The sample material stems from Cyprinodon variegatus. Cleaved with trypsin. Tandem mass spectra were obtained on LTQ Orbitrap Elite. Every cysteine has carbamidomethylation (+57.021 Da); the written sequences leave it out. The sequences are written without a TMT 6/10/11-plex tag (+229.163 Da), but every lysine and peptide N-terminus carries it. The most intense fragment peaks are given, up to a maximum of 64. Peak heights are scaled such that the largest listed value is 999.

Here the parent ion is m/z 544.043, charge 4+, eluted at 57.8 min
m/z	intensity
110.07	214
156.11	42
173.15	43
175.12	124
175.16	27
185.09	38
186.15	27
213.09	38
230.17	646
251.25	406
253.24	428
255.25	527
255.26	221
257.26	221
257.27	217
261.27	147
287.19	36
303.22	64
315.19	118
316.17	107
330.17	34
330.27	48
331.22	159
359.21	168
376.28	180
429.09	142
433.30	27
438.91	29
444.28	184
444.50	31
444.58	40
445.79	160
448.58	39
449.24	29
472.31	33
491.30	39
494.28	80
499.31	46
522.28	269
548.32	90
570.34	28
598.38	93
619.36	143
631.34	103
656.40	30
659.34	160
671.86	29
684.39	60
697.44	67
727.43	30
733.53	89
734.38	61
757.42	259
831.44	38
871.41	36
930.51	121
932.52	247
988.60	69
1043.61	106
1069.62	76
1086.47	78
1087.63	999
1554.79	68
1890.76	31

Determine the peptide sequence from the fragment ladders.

The precursor m/z of 544.043 at charge 4+ translates to a neutral mass of 2172.143 Da.

y series, C-terminal residue first, counted from water plus a proton (19.018):
y1 376.28: +357.26 = K(+229.16)
y2 491.30: +115.02 = D
y3 548.32: +57.02 = G
y4 619.36: +71.04 = A
y5 734.38: +115.02 = D
y6 831.44: +97.06 = P
Going from the last y ion to the whole peptide (MH+): 1341.71 = an unread stretch

Stepping through the b ions from the N-terminus, beginning from a proton (1.007):
b1 359.21: +358.20 = E with the terminal +229.16
b2 522.28: +163.07 = Y
b3 659.34: +137.06 = H
b5 871.41: +212.07 = a mass that would fit D + P
b? 1554.79: +683.38 = an unread stretch

The complement of y 831.44 lies 471.31 from b 871.41: a mass that would fit K(+229.16) + N

These singly charged ions give only part of the sequence: EYH{212.07}{471.31}PDAGDK.

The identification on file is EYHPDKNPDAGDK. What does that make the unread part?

PD accounts for the 212.07 gap (calc. 212.080).
K(+229.16)N accounts for the 471.31 gap (calc. 471.301).
The peptide's calculated mass is 2172.142 Da.

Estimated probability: 99%
Fragment assignments: {"110.07": "immonium H", "230.17": "intact tag", "330.17": "b(3)++", "331.22": "a(1)", "359.21": "b(1)", "376.28": "y(1)", "491.30": "y(2)", "494.28": "a(2)", "522.28": "b(2)", "548.32": "y(3)", "570.34": "internal PDK", "619.36": "y(4)", "631.34": "a(3)", "659.34": "b(3)", "671.86": "b(7)++", "684.39": "internal PDKN", "734.38": "y(5)", "831.44": "y(6)", "871.41": "b(5)", "1554.79": "b(9)"}